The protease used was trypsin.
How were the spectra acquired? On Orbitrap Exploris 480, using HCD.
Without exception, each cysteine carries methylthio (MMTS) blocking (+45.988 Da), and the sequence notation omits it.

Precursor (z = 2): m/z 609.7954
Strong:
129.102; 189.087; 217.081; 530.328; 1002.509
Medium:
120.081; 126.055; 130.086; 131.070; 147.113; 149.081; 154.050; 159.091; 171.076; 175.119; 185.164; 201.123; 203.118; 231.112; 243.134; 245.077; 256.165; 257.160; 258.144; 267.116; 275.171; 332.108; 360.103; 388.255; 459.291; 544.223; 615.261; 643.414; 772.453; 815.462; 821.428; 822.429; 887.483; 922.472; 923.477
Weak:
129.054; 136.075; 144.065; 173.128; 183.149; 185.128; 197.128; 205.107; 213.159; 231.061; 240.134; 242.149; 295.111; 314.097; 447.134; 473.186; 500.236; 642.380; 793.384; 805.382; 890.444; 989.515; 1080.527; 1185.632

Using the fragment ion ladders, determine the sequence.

Precursor record: m/z 609.7954 | charge 2+ | neutral mass 1217.576 Da.

For the y series, read from the C-terminus and start from water plus a proton (19.018):
y1 147.113: +128.095 = K
y2 275.171: +128.058 = Q
y3 388.255: +113.084 = L/I
y4 459.291: +71.036 = A
y5 530.328: +71.037 = A
y6 643.414: +113.086 = L/I
y7 772.453: +129.039 = E
y8 887.483: +115.030 = D
y9 1002.509: +115.026 = D
Step from the final y ion to the whole peptide (MH+): 216.07 = a gap consistent with D + T, or E + S

From the N-terminus, the b series, with one proton (1.007) as its origin:
b2 217.081: +216.074 = a gap consistent with D + T, or E + S
b3 332.108: +115.027 = D
b4 447.134: +115.026 = D

Putting the steps together: [216.074 Da]DDELAALQK. This is not a full sequence. L is written for L/I.

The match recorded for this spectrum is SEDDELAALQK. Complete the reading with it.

216.074 = SE (calculated 216.075)
Total: 1217.578 Da calculated, 1217.576 Da from the precursor.

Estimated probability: 0.99
Annotated peaks:
m/z 189.087: a2
m/z 217.081: b2
m/z 129.102: y1-H2O
m/z 530.328: y5
m/z 1002.509: y9
m/z 459.291: y4
m/z 643.414: y6
m/z 147.113: y1
m/z 258.144: y2-NH3
m/z 388.255: y3
m/z 275.171: y2
m/z 332.108: b3
m/z 772.453: y7
m/z 887.483: y8
m/z 360.103: EDD internal
m/z 130.086: y1-NH3
m/z 257.160: y2-H2O
m/z 243.134: EL internal
m/z 256.165: LAA internal
m/z 245.077: ED internal
m/z 242.149: LQ internal
m/z 231.061: DD internal
m/z 314.097: b3-H2O
m/z 447.134: b4
m/z 473.186: DDEL internal
m/z 185.128: LA internal